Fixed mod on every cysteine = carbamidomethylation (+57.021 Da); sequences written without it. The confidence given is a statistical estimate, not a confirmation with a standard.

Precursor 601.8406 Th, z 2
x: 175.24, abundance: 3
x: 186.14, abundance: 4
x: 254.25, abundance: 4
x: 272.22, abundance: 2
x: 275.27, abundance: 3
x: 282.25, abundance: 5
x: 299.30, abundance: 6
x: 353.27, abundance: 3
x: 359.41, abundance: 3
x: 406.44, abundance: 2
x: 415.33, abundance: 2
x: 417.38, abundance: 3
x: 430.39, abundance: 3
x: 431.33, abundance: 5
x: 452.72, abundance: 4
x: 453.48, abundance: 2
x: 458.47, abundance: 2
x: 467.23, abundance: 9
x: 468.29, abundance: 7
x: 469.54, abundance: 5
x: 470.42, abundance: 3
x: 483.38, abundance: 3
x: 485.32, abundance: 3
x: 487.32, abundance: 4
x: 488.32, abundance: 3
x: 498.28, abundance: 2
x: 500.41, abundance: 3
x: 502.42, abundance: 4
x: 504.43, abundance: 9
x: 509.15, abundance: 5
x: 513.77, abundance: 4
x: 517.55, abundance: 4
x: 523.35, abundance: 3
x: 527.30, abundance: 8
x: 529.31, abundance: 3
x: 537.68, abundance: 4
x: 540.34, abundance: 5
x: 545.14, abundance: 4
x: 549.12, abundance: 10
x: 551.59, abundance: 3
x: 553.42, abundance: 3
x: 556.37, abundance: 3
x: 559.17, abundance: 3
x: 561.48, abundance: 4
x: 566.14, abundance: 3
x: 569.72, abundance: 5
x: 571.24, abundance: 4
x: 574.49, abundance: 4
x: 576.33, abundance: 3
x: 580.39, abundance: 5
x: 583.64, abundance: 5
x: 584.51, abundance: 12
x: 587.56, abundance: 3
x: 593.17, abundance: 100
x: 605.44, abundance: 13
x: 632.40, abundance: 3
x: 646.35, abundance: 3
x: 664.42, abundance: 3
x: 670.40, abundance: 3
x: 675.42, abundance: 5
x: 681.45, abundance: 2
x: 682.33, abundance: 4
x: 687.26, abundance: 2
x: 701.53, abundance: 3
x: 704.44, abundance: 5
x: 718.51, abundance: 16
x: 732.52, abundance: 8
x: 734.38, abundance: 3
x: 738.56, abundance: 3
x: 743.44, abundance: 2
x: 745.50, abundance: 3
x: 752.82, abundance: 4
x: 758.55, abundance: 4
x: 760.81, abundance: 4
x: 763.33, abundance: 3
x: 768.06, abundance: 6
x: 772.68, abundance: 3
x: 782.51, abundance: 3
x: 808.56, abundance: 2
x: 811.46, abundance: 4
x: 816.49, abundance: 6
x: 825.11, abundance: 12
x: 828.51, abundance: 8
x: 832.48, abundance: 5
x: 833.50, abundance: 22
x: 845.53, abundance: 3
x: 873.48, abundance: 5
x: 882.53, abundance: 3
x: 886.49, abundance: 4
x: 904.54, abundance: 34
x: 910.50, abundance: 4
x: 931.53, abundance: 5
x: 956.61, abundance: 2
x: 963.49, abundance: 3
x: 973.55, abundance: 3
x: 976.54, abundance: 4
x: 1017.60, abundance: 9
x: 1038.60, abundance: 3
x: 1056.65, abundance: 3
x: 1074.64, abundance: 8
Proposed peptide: QGIADLTTQKK [0.99]
Calculated mass: 1201.6667 Da
Mass error: -0.0 ppm
Share of listed intensity explained: 47%
Backbone bonds with an ion: 8 of 10
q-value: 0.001
Neutral mass: 1201.667 Da
Marked peaks:
| m/z | ion |
|---|---|
| 593.17 | precursor-H2O++ |
| 904.54 | y8 |
| 833.50 | y7 |
| 718.51 | y6 |
| 605.44 | y5 |
| 467.23 | b5-H2O |
| 504.43 | y4 |
| 1017.60 | y9 |
| 1074.64 | y10 |
| 816.49 | y7-NH3 |
| 299.30 | b3 |
| 282.25 | b3-NH3 |
| 580.39 | b6-H2O |
| 910.50 | b9-H2O |
| 186.14 | b2 |
| 487.32 | y4-NH3 |
| 886.49 | y8-H2O |
| 275.27 | y2 |
| 353.27 | b4-NH3 |
| 1038.60 | b10-H2O |
| 485.32 | b5 |
| 782.51 | b8-H2O |
| 681.45 | b7-H2O |

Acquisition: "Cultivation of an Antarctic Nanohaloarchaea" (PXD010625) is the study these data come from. Peptides were generated by digestion with trypsin. Instrument of acquisition: Orbitrap Fusion Lumos. Fragment m/z values are accurate only to about 0.5.